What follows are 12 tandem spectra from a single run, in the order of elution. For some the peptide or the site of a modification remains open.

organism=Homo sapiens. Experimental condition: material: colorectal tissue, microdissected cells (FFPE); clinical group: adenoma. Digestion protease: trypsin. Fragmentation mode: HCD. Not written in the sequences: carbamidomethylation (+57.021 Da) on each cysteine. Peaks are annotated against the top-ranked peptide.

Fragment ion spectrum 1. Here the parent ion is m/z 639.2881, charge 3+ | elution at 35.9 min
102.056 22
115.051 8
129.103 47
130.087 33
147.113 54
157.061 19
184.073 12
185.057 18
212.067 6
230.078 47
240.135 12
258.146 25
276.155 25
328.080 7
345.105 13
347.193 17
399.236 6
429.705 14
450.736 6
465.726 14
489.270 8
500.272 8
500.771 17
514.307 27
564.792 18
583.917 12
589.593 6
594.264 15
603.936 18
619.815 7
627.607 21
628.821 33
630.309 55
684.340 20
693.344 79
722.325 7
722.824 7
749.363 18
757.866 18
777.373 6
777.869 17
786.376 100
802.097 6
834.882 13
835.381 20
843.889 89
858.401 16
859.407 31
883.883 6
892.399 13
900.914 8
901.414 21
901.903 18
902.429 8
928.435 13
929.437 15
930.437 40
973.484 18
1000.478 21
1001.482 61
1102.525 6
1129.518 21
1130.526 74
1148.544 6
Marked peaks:
* 147.113 = y1
* 514.307 = y4
* 450.736 = y7^2
* 500.272 = y8^2
* 564.792 = y9^2
* 628.821 = y10^2
* 693.344 = y11^2
* 757.866 = y12^2
* 786.376 = y13^2
* 843.889 = y14^2
* 900.914 = y15^2
* 230.078 = b2
* 345.105 = b3
* 129.103 = y1-H2O
* 130.087 = y1-NH3
* 619.815 = y10-H2O^2
* 684.340 = y11-H2O^2
* 777.373 = y13-H2O^2
* 777.869 = y13-NH3^2
* 834.882 = y14-H2O^2
* 835.381 = y14-NH3^2
* 892.399 = y15-NH3^2
* 212.067 = b2-H2O
* 328.080 = b3-NH3
* 102.056 = imm. E
Suggested sequence: N(deam)NDGEEQEVRDDNRPK, probability 0.75 / NN(deam)DGEEQEVRDDNRPK, probability 0.25

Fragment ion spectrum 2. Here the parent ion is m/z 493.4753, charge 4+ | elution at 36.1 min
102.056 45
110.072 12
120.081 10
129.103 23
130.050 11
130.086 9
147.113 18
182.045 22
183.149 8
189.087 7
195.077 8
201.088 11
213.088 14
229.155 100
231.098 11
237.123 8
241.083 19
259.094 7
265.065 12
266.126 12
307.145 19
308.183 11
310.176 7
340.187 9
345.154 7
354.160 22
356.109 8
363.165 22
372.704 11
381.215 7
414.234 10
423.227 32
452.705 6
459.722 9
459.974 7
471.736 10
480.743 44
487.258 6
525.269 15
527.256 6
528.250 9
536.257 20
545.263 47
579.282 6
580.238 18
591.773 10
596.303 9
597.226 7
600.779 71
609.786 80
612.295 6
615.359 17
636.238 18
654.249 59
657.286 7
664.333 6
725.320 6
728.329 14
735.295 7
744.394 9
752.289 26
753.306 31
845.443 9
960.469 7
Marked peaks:
* 147.113 = y1
* 615.359 = y6
* 308.183 = y6^2
* 744.394 = y7
* 372.704 = y7^2
* 845.443 = y8
* 423.227 = y8^2
* 960.469 = y9
* 480.743 = y9^2
* 545.263 = y10^2
* 609.786 = y11^2
* 266.126 = b3
* 597.226 = b6
* 654.249 = b7
* 129.103 = y1-H2O
* 130.086 = y1-NH3
* 471.736 = y9-H2O^2
* 536.257 = y10-H2O^2
* 600.779 = y11-H2O^2
* 636.238 = b7-H2O
* 213.088 = int. TE-H2O
* 231.098 = int. TE
* 241.083 = int. EE-H2O
* 259.094 = int. EE
* 102.056 = imm. E
* 110.072 = imm. H
Suggested sequence: AGHSEN(deam)GVEEDTEGRTGPK, probability 0.99

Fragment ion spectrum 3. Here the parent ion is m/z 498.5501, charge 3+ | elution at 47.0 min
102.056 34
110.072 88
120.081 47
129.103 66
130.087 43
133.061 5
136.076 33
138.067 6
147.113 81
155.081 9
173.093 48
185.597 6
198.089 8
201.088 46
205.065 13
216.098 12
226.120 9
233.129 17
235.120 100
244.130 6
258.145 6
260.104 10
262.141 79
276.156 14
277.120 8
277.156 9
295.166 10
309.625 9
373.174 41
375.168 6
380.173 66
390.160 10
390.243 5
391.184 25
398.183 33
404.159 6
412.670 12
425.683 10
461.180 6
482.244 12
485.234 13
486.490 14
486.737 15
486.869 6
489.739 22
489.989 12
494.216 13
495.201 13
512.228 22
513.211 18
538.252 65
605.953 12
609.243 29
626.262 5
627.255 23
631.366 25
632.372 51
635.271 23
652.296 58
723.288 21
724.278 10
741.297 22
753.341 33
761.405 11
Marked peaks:
* 147.113 = y1
* 262.141 = y2
* 391.184 = y3
* 538.252 = y4
* 652.296 = y5
* 753.341 = y6
* 235.120 = b2
* 398.183 = b3
* 512.228 = b4
* 627.255 = b5
* 741.297 = b6
* 129.103 = y1-H2O
* 130.087 = y1-NH3
* 244.130 = y2-H2O
* 373.174 = y3-H2O
* 635.271 = y5-NH3
* 425.683 = y7-NH3^2
* 380.173 = b3-H2O
* 494.216 = b4-H2O
* 495.201 = b4-NH3
* 609.243 = b5-H2O
* 723.288 = b6-H2O
* 724.278 = b6-NH3
* 412.670 = b7-H2O^2
* 198.089 = int. NT-H2O
* 216.098 = int. NT
* 277.120 = int. FE
* 375.168 = int. PYN
* 102.056 = imm. E
* 110.072 = imm. H
* 120.081 = imm. F
* 136.076 = imm. Y
Suggested sequence: HPYNN(deam)NTNFEDK, probability 0.50 / HPYN(deam)NNTNFEDK, probability 0.35 / HPYNNN(deam)TNFEDK, probability 0.10

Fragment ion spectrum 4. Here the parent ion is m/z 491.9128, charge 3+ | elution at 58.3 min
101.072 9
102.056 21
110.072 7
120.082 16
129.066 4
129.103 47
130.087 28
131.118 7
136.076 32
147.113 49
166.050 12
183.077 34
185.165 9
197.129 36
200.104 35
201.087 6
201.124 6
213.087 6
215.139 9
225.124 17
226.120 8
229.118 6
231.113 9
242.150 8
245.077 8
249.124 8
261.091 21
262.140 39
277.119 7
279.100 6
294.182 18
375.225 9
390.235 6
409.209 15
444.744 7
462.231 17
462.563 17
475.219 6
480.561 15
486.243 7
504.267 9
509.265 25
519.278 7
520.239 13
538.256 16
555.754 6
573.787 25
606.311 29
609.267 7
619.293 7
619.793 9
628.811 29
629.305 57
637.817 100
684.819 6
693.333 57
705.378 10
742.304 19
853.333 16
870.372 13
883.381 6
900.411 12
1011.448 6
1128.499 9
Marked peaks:
* 147.113 = y1
* 262.140 = y2
* 375.225 = y3
* 504.267 = y4
* 619.293 = y5
* 444.744 = y7^2
* 509.265 = y8^2
* 573.787 = y9^2
* 637.817 = y10^2
* 200.104 = b2
* 129.103 = y1-H2O
* 130.087 = y1-NH3
* 628.811 = y10-H2O^2
* 629.305 = y10-NH3^2
* 693.333 = y11-NH3^2
* 183.077 = b2-NH3
* 201.124 = int. LD-CO
* 229.118 = int. LD
* 245.077 = int. DE
* 101.072 = imm. Q
* 102.056 = imm. E
Suggested sequence: AQQEERLDEIN(deam)K, probability 0.99

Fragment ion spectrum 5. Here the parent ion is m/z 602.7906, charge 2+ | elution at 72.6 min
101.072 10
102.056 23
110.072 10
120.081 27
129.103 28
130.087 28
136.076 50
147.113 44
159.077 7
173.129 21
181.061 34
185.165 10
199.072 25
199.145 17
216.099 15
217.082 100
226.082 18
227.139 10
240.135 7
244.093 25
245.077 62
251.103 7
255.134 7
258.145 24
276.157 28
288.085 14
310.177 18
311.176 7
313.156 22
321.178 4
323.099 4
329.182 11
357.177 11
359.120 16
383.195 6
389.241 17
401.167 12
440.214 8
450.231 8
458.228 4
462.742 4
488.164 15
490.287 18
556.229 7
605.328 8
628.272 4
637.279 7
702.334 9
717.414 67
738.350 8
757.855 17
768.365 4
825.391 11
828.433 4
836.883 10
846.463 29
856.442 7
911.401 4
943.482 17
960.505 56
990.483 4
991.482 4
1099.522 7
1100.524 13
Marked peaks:
* 147.113 = y1
* 276.157 = y2
* 389.241 = y3
* 490.287 = y4
* 717.414 = y6
* 846.463 = y7
* 960.505 = y8
* 245.077 = b2
* 359.120 = b3
* 488.164 = b4
* 129.103 = y1-H2O
* 130.087 = y1-NH3
* 258.145 = y2-H2O
* 943.482 = y8-NH3
* 217.082 = a2
* 216.099 = int. NT
* 226.082 = int. EN-H2O
* 244.093 = int. EN
* 329.182 = int. LNT
* 357.177 = int. NEL
* 458.228 = int. ELNT
* 102.056 = imm. E
Suggested sequence: DENELNTIEK, probability 0.99

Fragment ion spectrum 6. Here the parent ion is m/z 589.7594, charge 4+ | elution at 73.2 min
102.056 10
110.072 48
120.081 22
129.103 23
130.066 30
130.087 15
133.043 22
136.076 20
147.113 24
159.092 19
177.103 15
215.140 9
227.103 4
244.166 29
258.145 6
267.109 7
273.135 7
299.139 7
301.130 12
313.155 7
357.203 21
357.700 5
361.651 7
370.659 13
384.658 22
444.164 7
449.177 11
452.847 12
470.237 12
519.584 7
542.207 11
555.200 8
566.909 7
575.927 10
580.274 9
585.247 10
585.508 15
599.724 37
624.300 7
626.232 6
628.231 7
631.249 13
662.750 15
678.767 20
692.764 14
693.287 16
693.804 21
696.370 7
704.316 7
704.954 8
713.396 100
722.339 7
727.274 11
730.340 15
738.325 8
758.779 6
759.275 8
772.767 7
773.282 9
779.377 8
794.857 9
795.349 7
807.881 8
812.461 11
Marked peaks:
* 147.113 = y1
* 244.166 = y2
* 713.396 = y6
* 357.203 = y6^2
* 812.461 = y7
* 730.340 = y12^2
* 794.857 = y13^2
* 575.927 = y14^3
* 301.130 = b2
* 631.249 = b5
* 384.658 = b6^2
* 449.177 = b7^2
* 542.207 = b9^2
* 599.724 = b10^2
* 692.764 = b11^2
* 704.954 = b17^3
* 129.103 = y1-H2O
* 130.087 = y1-NH3
* 696.370 = y6-NH3
* 273.135 = a2
* 227.103 = int. EP
* 267.109 = int. HE
* 470.237 = int. PSRE
* 102.056 = imm. E
* 110.072 = imm. H
* 133.043 = imm. C(cam)
* 136.076 = imm. Y
* 159.092 = imm. W
Suggested sequence: HYNTN(deam)HEADDWCVPSREPK, probability 0.55 / HYN(deam)TNHEADDWCVPSREPK, probability 0.40

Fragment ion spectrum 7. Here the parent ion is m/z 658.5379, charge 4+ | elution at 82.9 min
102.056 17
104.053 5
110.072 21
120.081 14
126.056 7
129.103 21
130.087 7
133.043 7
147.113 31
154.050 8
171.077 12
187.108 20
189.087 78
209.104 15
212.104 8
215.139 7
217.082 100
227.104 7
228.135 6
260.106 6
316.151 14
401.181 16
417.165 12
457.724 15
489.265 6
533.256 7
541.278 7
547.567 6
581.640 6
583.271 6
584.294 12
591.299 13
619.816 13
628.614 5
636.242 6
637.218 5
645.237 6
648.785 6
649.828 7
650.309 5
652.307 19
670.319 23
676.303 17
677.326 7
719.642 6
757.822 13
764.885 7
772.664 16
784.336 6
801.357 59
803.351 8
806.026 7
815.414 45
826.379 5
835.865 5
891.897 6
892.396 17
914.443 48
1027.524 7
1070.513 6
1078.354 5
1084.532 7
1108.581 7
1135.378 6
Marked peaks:
* 147.113 = y1
* 541.278 = y4
* 670.319 = y5
* 801.357 = y6
* 401.181 = y6^2
* 914.443 = y7
* 457.724 = y7^2
* 1027.524 = y8
* 1084.532 = y9
* 591.299 = y10^2
* 619.816 = y11^2
* 677.326 = y12^2
* 676.303 = y17^3
* 772.664 = y19^3
* 217.082 = b2
* 316.151 = b3
* 129.103 = y1-H2O
* 130.087 = y1-NH3
* 652.307 = y5-H2O
* 784.336 = y6-NH3
* 189.087 = a2
* 212.104 = int. GPG
* 260.106 = int. VC
* 102.056 = imm. E
* 104.053 = imm. M
* 110.072 = imm. H
* 133.043 = imm. C(cam)
Suggested sequence: SEVCECRNNEDGPGLIMEEQHK, probability 0.99

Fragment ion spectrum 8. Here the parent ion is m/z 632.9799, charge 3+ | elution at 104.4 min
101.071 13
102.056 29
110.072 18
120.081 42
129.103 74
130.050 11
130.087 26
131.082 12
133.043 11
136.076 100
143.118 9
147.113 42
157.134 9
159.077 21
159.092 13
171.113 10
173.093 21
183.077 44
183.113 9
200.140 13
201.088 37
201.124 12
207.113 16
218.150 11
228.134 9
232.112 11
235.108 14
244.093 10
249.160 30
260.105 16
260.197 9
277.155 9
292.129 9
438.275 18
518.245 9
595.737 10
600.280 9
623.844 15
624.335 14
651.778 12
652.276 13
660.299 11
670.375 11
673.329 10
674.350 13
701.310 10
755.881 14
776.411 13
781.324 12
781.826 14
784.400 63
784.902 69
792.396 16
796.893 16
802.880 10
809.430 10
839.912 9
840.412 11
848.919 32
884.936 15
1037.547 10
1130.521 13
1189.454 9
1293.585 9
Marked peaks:
* 147.113 = y1
* 438.275 = y3
* 277.155 = y4^2
* 674.350 = y10^2
* 755.881 = y11^2
* 784.400 = y12^2
* 848.919 = y13^2
* 130.050 = b1
* 201.088 = b2
* 129.103 = y1-H2O
* 130.087 = y1-NH3
* 839.912 = y13-H2O^2
* 840.412 = y13-NH3^2
* 183.077 = b2-H2O
* 102.056 = a1
* 173.093 = a2
* 101.071 = imm. Q
* 136.076 = imm. Y
* 784.902 = y12^2 iso1
Suggested sequence: (ac)-SAEGYQYRALYDYKK, probability 0.99

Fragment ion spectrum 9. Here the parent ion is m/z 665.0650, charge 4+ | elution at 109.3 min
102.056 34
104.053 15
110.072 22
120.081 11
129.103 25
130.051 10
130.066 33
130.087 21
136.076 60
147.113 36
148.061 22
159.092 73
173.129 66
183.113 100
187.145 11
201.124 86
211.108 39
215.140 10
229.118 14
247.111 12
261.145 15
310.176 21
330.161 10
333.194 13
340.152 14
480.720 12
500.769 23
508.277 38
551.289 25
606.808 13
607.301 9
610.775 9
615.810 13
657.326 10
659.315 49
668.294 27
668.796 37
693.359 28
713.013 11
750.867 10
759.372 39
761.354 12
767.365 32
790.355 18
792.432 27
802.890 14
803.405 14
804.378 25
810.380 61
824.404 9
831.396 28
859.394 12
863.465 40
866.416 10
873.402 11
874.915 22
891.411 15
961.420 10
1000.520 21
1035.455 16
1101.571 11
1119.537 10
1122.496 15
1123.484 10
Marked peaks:
* 147.113 = y1
* 310.176 = y2
* 508.277 = y4
* 693.359 = y6
* 792.432 = y7
* 863.465 = y8
* 1000.520 = y9
* 500.769 = y9^2
* 1101.571 = y10
* 551.289 = y10^2
* 615.810 = y11^2
* 759.372 = y13^2
* 802.890 = y14^2
* 831.396 = y15^2
* 874.915 = y16^2
* 713.013 = y19^3
* 767.365 = y20^3
* 810.380 = y21^3
* 229.118 = b2
* 129.103 = y1-H2O
* 130.087 = y1-NH3
* 606.808 = y11-H2O^2
* 607.301 = y11-NH3^2
* 657.326 = y12-H2O^2
* 750.867 = y13-NH3^2
* 211.108 = b2-H2O
* 340.152 = b3-H2O
* 659.315 = b5-H2O
* 790.355 = b6-H2O
* 891.411 = b7-H2O
* 1035.455 = b9-H2O
* 1122.496 = b10-H2O
* 1123.484 = b10-NH3
* 102.056 = a1
* 201.124 = a2
* 104.053 = imm. M
* 110.072 = imm. H
* 136.076 = imm. Y
* 159.092 = imm. W
Suggested sequence: EVEYRMTSGSWTETHAVNAPTYK, probability 0.99

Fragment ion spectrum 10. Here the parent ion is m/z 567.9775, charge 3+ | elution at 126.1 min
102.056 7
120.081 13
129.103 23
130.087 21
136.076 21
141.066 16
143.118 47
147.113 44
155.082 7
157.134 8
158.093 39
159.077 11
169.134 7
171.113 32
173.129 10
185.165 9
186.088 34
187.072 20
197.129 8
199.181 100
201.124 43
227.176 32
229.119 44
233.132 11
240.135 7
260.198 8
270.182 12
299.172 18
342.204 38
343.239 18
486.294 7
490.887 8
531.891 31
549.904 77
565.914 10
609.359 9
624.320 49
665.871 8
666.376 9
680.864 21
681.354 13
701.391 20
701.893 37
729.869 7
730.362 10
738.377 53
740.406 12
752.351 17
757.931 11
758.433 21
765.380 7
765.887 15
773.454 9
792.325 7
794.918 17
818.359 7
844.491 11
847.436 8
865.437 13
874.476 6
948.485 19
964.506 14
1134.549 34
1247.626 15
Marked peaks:
* 147.113 = y1
* 343.239 = y3
* 847.436 = y7
* 948.485 = y8
* 1134.549 = y10
* 1247.626 = y11
* 624.320 = y11^2
* 680.864 = y12^2
* 738.377 = y13^2
* 794.918 = y14^2
* 227.176 = b2
* 342.204 = b3
* 129.103 = y1-H2O
* 130.087 = y1-NH3
* 729.869 = y13-NH3^2
* 199.181 = a2
* 102.056 = imm. E
Suggested sequence: ILDILGETCKSEPVK, probability 0.99

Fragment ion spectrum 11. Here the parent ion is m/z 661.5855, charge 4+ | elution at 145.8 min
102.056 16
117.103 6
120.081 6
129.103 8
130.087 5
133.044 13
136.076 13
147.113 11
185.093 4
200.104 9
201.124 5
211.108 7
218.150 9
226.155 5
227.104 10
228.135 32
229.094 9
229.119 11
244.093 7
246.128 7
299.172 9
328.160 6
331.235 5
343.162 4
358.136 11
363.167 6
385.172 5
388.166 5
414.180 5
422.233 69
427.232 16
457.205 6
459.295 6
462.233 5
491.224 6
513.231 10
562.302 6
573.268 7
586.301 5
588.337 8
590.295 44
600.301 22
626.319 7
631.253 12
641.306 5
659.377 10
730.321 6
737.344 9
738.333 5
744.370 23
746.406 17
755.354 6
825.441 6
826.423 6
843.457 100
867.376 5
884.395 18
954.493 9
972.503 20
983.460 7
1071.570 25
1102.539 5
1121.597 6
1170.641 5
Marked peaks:
* 147.113 = y1
* 218.150 = y2
* 331.235 = y3
* 459.295 = y4
* 588.337 = y5
* 659.377 = y6
* 746.406 = y7
* 843.457 = y8
* 422.233 = y8^2
* 972.503 = y9
* 1071.570 = y10
* 1170.641 = y11
* 228.135 = b2
* 299.172 = b3
* 427.232 = b4
* 590.295 = b5
* 744.370 = b7
* 129.103 = y1-H2O
* 130.087 = y1-NH3
* 201.124 = y2-NH3
* 954.493 = y9-H2O
* 211.108 = b2-NH3
* 573.268 = b5-NH3
* 562.302 = a5
* 185.093 = int. PS
* 200.104 = int. QA
* 227.104 = int. EP
* 229.094 = int. NN
* 229.119 = int. EV
* 244.093 = int. NE
* 343.162 = int. NEV
* 358.136 = int. NNE
* 363.167 = int. AQY
* 385.172 = int. EPSA
* 388.166 = int. CIN
* 414.180 = int. PGVC
* 457.205 = int. NNEV
* 491.224 = int. QAQY
* 513.231 = int. PSAEQ
* 626.319 = int. PSAEQI
* 641.306 = int. PGVCIN
* 102.056 = imm. E
* 133.044 = imm. C(cam)
* 136.076 = imm. Y
Suggested sequence: VQAQYPGVCINNEVVEPSAEQIAK, probability 0.99

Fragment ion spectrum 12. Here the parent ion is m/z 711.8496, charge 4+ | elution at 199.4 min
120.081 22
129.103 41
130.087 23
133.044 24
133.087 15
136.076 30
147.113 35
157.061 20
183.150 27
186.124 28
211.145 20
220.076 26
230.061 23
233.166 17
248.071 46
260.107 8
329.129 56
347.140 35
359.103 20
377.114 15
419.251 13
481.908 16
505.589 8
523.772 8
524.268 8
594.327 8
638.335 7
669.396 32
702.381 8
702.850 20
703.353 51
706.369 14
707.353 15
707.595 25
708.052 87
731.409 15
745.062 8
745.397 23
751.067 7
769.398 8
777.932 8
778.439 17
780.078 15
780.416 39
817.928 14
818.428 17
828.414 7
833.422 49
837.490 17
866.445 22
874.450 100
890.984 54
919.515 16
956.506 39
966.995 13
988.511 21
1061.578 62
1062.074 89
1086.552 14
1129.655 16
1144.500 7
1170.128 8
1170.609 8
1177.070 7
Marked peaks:
* 147.113 = y1
* 1129.655 = y10
* 777.932 = y14^2
* 890.984 = y16^2
* 594.327 = y16^3
* 956.506 = y17^2
* 1061.578 = y19^2
* 708.052 = y19^3
* 751.067 = y20^3
* 780.078 = y21^3
* 833.422 = y22^3
* 866.445 = y23^3
* 248.071 = b2
* 347.140 = b3
* 129.103 = y1-H2O
* 130.087 = y1-NH3
* 230.061 = b2-H2O
* 329.129 = b3-H2O
* 133.044 = a1
* 220.076 = a2
* 707.353 = precursor-H2O^4
* 707.595 = precursor-NH3^4
* 183.150 = int. PI-CO
* 211.145 = int. PI
* 260.107 = int. VC
* 359.103 = int. CSE-H2O
* 377.114 = int. CSE
* 780.416 = y21^3 iso1
* 1062.074 = y19^2 iso1
Suggested sequence: CSVCSEPIMPEPGRDETVRVVALDK, probability 0.90